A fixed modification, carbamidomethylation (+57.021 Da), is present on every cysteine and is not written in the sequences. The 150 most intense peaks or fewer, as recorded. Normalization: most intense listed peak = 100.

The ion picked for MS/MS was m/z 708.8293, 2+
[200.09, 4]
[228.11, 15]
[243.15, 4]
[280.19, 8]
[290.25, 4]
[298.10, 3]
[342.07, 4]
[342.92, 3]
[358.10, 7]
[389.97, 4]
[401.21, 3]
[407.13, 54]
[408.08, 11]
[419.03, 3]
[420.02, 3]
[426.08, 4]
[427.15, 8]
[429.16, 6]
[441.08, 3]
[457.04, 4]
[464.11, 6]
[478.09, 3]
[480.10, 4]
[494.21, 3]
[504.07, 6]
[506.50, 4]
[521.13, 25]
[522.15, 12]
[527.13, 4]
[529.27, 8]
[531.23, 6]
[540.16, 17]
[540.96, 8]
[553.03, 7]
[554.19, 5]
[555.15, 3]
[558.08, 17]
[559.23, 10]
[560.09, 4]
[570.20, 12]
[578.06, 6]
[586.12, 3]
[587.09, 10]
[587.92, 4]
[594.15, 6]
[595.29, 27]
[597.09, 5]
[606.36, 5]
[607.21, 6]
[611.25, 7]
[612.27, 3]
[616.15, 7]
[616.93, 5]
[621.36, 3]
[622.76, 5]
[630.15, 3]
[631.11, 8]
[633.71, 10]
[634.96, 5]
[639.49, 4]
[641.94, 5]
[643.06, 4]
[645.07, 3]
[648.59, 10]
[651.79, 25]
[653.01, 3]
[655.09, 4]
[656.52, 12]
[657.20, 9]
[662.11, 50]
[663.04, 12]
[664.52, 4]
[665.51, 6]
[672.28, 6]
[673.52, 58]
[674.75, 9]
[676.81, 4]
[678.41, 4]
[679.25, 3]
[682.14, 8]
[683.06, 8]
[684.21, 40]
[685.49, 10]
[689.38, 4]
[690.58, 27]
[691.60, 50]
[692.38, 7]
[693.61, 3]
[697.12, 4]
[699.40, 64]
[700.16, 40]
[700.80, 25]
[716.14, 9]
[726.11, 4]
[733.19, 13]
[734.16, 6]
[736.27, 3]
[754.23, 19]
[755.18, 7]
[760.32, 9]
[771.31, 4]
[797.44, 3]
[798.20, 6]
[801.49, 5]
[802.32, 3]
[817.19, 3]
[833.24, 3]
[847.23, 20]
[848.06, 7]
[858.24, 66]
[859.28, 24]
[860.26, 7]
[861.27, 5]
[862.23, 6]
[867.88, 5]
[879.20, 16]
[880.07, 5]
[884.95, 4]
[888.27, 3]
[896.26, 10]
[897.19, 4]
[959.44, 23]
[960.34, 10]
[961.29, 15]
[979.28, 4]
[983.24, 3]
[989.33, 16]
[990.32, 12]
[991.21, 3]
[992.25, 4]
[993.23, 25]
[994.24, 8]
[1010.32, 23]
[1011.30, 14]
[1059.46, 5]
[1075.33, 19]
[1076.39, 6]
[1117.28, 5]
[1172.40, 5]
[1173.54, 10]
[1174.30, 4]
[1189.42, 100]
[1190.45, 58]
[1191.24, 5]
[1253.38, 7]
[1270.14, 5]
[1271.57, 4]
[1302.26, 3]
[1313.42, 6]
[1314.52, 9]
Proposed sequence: NINNNYYNPYK
Chance of being right: 0.99
Not ruled out: -
Modifications: none; Calculated monoisotopic mass: 1415.6470 Da; Intensity explained: 39%; Cleavages seen: 8 of 10; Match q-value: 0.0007; Protein match: Uncharacterized protein (PIBRA_LOCUS6294, A0A9P0TBR5); Neutral mass: 1415.644 Da; Order not shown by the fragments: P9-K11
Annotation: 1189.42 y(9), 699.40 p-H2O++, 1190.45 y(9) isotope, 407.13 y(3), 684.21 y(5), 595.29 y(9)++, 521.13 y(4), 651.79 y(10)++, 993.23 b(8)-NH3, 1010.32 b(8), 847.23 y(6), 1075.33 y(8), 879.20 b(7)-NH3, 228.11 b(2), 961.29 y(7), 1011.30 b(8) isotope, 733.19 b(6), 570.20 b(5), 408.08 y(3) isotope, 896.26 b(7), 716.14 b(6)-NH3, 994.24 b(8)-NH3 isotope, 848.06 y(6) isotope, 1253.38 b(10)-NH3, 734.16 b(6) isotope, 1076.39 y(8) isotope, 1172.40 y(9)-NH3, 880.07 b(7)-NH3 isotope, 342.07 b(3), 897.19 b(7) isotope, 200.09 a(2)

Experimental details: Sample source (organism): Pieris rapae rapae. The study characterizes the sperm proteome of the Cabbage White butterfly, comparing fertilizing eupyrene sperm with anucleate apyrene sperm. Sperm morphs were separated by panning from wild-caught adult males, pooled three males per biological replicate (six per morph), and analyzed label-free with technical replicates. Proteins were digested with trypsin. Fragmentation: CID; instrument: Orbitrap Fusion Lumos. Fragments were measured at unit resolution, so match them within 0.5 m/z.